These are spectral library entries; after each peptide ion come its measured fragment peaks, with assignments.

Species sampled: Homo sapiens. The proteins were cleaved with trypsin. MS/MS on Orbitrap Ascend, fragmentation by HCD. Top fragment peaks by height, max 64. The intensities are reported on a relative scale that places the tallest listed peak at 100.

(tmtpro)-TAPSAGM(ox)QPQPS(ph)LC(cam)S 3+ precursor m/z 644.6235
[124.0391,16], [157.0605,17], [165.0690,8], [167.0812,17], [183.1124,8]
[188.0371,8], [198.1231,6] "QP-CO internal", [204.0322,6], [205.0636,7] "GM(ox) internal", [209.0915,7]
[226.1181,49] "QP internal", [248.0696,14] "y2-H2O", [249.0534,10], [252.1702,11], [266.0800,50] "y2"
[269.1241,7], [276.1008,17] "M(ox)Q internal", [280.1650,16], [297.1915,6], [322.1899,10]
[333.1224,13] "GM(ox)Q internal", [337.1500,9], [343.1431,5], [343.7106,6], [354.1765,6] "QPQ internal"
[357.7083,22], [367.1605,14], [371.1376,29], [386.2191,9], [392.1917,9]
[395.2244,29], [404.1593,6] "AGM(ox)Q internal", [406.2614,27] "b1", [412.2003,5], [440.1951,6]
[445.2565,14], [449.3038,7] "a2", [458.1694,7], [459.2874,10] "b2-H2O", [468.7423,8]
[476.1800,9], [476.2956,6], [477.2120,6], [477.2990,100] "b2", [500.7723,16]
[505.2761,11], [545.2379,43] "y5-H3PO4", [588.2436,8] "PSAGM(ox)Q internal", [633.3889,7] "a4", [661.3833,58] "b4"
[665.3059,5], [704.4250,11] "a5", [714.4100,10] "b5-H2O", [732.4203,45] "b5", [770.3485,26] "y7-H3PO4"
[771.4299,6] "b6-H2O", [789.4412,88] "b6", [868.3218,5] "y7", [872.4776,9] "b7-CH4SO", [880.3939,6]
[936.4766,27] "b7", [1000.5365,13] "b8-CH4SO", [1064.5350,37] "b8", [1289.6477,11] "b10"
Chance of being right: 99%